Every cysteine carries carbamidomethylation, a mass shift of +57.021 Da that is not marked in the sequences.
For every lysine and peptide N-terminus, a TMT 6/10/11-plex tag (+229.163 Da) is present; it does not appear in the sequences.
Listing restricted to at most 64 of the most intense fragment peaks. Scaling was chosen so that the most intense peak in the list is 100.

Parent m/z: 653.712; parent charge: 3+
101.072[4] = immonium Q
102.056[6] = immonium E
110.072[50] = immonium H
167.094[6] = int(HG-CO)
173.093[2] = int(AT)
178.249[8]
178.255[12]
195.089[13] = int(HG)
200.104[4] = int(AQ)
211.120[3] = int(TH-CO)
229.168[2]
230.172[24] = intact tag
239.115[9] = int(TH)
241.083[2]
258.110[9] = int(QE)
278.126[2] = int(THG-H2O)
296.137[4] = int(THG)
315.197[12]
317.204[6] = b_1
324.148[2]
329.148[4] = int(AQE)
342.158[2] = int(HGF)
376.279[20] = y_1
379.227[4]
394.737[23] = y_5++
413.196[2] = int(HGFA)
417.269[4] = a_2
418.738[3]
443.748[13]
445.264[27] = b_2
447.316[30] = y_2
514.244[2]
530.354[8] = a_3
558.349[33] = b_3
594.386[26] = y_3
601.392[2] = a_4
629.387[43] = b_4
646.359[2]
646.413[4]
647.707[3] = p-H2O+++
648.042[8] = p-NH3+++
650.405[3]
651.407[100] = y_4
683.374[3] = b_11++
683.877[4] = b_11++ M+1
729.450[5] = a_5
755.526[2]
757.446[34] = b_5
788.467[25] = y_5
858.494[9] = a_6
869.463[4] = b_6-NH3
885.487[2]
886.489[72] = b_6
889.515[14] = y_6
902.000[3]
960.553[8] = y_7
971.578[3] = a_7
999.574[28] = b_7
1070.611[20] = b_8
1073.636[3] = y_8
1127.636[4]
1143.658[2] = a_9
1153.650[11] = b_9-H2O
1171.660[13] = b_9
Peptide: SQIAQELATHGFAK, probability 0.99
Molecular formula: C82[13C]8H145N21[15N]2O25 | Calculated monoisotopic mass: 1958.0991 Da | Explained intensity: 90% | Backbone bonds with an ion: 13 of 13 | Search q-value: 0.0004 | From protein: Non-specific serine/threonine protein kinase (Dhaf_2499, B8FUB3) | Precursor neutral mass: 1958.114 Da

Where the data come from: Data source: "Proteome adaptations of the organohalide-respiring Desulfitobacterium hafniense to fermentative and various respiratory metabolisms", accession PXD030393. Organism of origin: Desulfitobacterium hafniense DCB-2. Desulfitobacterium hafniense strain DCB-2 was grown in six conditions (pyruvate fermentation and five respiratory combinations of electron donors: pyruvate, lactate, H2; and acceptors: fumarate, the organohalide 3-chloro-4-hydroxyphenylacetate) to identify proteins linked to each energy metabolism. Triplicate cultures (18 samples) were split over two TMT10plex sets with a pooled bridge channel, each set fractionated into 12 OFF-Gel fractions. Experimental condition: strain: DCB-2; material: cells; extract: OFF-Gel peptide fraction; fraction: 09. Protease used: trypsin. The instrument in this experiment was Orbitrap Fusion Lumos; ions were fragmented by HCD.